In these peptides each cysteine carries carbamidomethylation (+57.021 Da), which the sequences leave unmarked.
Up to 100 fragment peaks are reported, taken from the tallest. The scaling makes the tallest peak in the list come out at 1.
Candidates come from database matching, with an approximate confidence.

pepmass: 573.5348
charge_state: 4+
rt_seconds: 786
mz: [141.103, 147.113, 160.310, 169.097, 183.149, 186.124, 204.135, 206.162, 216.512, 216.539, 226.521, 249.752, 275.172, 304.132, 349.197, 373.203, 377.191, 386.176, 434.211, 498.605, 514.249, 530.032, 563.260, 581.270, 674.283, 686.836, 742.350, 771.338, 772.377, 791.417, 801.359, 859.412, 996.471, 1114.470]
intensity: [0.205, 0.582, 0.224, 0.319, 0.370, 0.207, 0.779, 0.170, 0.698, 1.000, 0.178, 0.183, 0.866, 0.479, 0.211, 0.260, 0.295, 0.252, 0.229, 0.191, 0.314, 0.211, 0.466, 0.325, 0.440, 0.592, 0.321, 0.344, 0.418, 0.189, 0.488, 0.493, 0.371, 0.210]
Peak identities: 147.113 -> y1 +K | 204.135 -> y2 +G | 275.172 -> y3 +A | 772.377 -> y8 | 859.412 -> y9 +S | 996.471 -> y10 +H | 686.836 -> y14²⁺ | 581.270 -> b5 | 791.417 -> b7 +PL | 186.124 -> y2-H2O | 742.350 -> y15-NH3²⁺ | 434.211 -> b4-H2O | 563.260 -> b5-H2O | 141.103 -> internal-PA-CO | 169.097 -> internal-PA | 377.191 -> internal-PAAH
Call: EGKHEPLQPAAHHSAEPAEAGK, probability 0.90
Modified residues: none
Molecular formula: C98H151N31O33
Monoisotopic mass: 2290.1091 Da
Intensity explained: 52%
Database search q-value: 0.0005
Observed mass: 2290.110 Da

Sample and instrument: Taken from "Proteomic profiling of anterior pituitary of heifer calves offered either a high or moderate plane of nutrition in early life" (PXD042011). Organism(s): Bos taurus. Sample details: material: anterior pituitary; time: 21 weeks of age. Digestion: trypsin. Fragmentation was carried out by HCD, with Q Exactive HF as the instrument.